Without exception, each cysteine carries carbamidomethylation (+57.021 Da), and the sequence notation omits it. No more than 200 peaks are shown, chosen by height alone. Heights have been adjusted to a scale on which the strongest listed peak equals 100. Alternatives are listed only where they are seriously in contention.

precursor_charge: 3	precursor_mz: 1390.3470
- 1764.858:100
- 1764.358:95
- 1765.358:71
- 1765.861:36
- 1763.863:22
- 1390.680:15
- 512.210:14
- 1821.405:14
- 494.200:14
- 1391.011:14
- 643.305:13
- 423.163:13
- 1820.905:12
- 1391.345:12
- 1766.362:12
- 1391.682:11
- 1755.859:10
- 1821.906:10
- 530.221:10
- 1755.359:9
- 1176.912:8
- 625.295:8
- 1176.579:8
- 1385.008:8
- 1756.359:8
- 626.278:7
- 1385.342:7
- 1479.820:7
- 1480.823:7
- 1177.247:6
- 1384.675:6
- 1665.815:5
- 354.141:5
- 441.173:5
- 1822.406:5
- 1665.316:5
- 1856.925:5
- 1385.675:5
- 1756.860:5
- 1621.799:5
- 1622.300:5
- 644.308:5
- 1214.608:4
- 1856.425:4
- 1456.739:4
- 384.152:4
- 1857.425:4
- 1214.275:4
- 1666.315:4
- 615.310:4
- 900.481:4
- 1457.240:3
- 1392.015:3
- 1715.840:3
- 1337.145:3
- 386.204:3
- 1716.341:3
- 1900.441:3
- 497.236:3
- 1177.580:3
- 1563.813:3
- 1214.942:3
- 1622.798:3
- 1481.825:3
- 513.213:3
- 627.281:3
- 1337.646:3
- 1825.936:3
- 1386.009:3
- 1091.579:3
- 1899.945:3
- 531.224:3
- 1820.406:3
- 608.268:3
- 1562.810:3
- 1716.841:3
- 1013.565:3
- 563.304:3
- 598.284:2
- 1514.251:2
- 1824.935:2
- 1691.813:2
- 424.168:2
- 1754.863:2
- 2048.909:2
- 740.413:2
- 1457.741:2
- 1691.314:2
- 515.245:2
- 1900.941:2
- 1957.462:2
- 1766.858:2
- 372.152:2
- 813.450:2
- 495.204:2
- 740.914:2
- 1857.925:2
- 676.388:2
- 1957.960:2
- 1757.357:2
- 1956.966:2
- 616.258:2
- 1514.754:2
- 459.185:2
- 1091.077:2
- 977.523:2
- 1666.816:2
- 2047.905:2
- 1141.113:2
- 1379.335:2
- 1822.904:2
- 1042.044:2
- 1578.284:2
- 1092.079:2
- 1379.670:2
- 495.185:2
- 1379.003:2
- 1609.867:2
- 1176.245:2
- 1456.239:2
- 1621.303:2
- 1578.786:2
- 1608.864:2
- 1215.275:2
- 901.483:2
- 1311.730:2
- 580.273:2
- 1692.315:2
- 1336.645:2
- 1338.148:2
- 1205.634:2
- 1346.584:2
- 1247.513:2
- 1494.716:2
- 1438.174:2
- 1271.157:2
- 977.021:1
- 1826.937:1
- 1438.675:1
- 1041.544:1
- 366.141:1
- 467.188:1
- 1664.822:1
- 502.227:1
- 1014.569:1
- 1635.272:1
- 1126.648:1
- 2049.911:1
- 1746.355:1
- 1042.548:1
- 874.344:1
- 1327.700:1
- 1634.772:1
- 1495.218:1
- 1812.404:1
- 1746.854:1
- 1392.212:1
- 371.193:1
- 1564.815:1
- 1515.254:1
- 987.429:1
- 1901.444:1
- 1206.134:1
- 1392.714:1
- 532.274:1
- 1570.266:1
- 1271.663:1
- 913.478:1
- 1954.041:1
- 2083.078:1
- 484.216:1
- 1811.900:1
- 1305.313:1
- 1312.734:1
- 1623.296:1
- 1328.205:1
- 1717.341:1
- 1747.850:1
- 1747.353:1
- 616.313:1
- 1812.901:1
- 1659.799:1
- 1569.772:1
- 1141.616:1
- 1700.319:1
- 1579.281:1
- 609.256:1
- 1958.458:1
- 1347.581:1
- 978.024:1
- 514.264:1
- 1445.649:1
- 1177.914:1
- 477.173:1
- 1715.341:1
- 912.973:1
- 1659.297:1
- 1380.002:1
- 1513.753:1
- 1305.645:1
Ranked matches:
1. EQNSALPTSSQDEELMEVVEKSEEPAGQILSHLSSELK 0.99
Formula: C175H286N46O69S
Precursor mass error: +4.5 ppm
Cleavages seen: 22 of 37
Protein match: Serine/arginine repetitive matrix protein 2 (SRRM2, Q9UQ35)
Organism: Homo sapiens
Measured neutral mass: 4168.019 Da
Stretches of unproven order: E1-N3, S10-Q11, E13-V18, S22-E23, P25-A26, G27-Q28, S34-K38
Peak identities: y5 = 563.304 | y6 = 676.388 | y7 = 813.450 | y8 = 900.481 | y9 = 1013.565 | y10 = 1126.648 | y12 = 1311.730 | y14 = 1479.820 | y14^2 = 740.413 | y15 = 1608.864 | y17 = 1824.935 | y17^2 = 912.973 | y18^2 = 977.021 | y19^2 = 1041.544 | y20^2 = 1091.077 | y26^2 = 1456.239 | y27^2 = 1513.753 | y29^2 = 1621.303 | y30^2 = 1664.822 | y31^2 = 1715.341 | y32^2 = 1763.863 | y33^2 = 1820.406 | b3 = 372.152 | b4 = 459.185 | b5 = 530.221 | b6 = 643.305 | y32-H2O^2 = 1754.863 | y32-NH3^2 = 1755.359 | y33-NH3^2 = 1811.900 | b3-H2O = 354.141 | b4-H2O = 441.173 | b5-H2O = 512.210 | b6-H2O = 625.295 | b6-NH3 = 626.278 | a5 = 502.227 | a6 = 615.310 | prec-NH3^3 = 1384.675 | internal NSAL = 386.204 | internal PTSSQD = 616.258 | b5-H2O isotope = 513.213 | b5 isotope = 531.224 | a6 isotope = 616.313 | b6-NH3 isotope = 627.281 | b6 isotope = 644.308 | y14^2 isotope = 740.914 | y8 isotope = 901.483 | y17^2 isotope = 913.478 | y18^2 isotope = 977.523 | y18^2 2nd isotope = 978.024 | y9 isotope = 1014.569 | y19^2 isotope = 1042.044 | y19^2 2nd isotope = 1042.548 | y20^2 isotope = 1091.579 | y20^2 2nd isotope = 1092.079 | y12 isotope = 1312.734 | prec-NH3^3 isotope = 1385.008 | prec-NH3^3 2nd isotope = 1385.342 | prec-NH3^3 3rd isotope = 1385.675 | y26^2 isotope = 1456.739 | y26^2 2nd isotope = 1457.240 | y26^2 3rd isotope = 1457.741 | y14 isotope = 1480.823 | y14 2nd isotope = 1481.825 | y27^2 isotope = 1514.251 | y27^2 2nd isotope = 1514.754 | y27^2 3rd isotope = 1515.254 | y15 isotope = 1609.867 | y29^2 isotope = 1621.799 | y29^2 2nd isotope = 1622.300 | y29^2 3rd isotope = 1622.798 | y30^2 isotope = 1665.316 | y30^2 2nd isotope = 1665.815 | y30^2 3rd isotope = 1666.315 | y31^2 isotope = 1715.840 | y31^2 2nd isotope = 1716.341 | y31^2 3rd isotope = 1716.841 | y32-NH3^2 isotope = 1755.859 | y32-NH3^2 2nd isotope = 1756.359 | y32-NH3^2 3rd isotope = 1756.860 | y33-NH3^2 isotope = 1812.404 | y33-NH3^2 2nd isotope = 1812.901 | y17 isotope = 1825.936 | y17 2nd isotope = 1826.937

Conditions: Sample organism: Homo sapiens. Cleavage enzyme: trypsin. Fragmentation used: HCD.